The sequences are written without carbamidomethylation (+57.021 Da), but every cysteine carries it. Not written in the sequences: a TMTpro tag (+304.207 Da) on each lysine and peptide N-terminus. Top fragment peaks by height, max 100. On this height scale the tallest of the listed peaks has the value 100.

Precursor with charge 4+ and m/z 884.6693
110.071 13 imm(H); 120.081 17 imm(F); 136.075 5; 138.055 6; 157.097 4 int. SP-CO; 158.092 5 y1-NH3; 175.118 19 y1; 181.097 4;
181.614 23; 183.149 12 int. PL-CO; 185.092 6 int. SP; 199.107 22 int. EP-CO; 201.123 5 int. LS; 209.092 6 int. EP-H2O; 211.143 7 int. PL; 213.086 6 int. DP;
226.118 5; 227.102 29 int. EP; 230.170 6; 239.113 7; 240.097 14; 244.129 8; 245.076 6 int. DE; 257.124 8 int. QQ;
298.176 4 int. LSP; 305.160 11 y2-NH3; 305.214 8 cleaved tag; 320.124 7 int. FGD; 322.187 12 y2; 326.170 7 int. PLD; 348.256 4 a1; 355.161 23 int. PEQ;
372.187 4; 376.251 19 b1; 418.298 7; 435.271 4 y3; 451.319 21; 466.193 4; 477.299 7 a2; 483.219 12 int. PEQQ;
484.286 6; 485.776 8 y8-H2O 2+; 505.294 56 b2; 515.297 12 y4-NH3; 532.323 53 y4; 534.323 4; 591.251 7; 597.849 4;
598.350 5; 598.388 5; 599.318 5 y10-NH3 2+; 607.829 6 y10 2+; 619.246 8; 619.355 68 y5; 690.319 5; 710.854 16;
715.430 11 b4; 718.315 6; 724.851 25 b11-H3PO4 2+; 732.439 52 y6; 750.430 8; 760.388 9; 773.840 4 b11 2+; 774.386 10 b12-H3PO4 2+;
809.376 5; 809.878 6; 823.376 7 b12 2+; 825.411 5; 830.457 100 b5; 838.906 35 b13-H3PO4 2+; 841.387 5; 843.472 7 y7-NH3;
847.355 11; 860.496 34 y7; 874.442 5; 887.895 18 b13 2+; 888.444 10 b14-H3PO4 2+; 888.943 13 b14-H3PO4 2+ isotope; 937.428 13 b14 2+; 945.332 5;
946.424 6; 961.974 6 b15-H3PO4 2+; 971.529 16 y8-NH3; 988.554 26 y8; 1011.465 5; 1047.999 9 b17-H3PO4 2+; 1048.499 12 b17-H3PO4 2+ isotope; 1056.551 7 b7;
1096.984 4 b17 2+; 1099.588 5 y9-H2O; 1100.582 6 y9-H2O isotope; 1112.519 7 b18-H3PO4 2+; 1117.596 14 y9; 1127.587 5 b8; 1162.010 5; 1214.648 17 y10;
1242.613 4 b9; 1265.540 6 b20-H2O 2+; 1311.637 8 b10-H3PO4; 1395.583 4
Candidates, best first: {"AEPLDPEADS(+79.97)HVEVFGDEPEQQLSPIFR": 0.99}
Mods: phosphorylation on S10
Share of listed intensity explained: 79%
Bond coverage: 22 of 27
From protein: Neurensin-2 (NRSN2, Q9GZP1)
Location: 148-175
Protein's organism: Homo sapiens
Observed mass: 3534.648 Da
Order taken from the database: P3-L4, P6-E7, S10-H11, F15-D17

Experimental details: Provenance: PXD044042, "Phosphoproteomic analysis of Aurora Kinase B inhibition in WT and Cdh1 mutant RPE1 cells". The sample was obtained from Homo sapiens. Experimental condition: strain: RPE1; material: cells; tmt mix: wild type and Cdh1 mutant, barasertib and untreated. Protein cleavage by trypsin. MS/MS on Orbitrap Eclipse, fragmentation by HCD.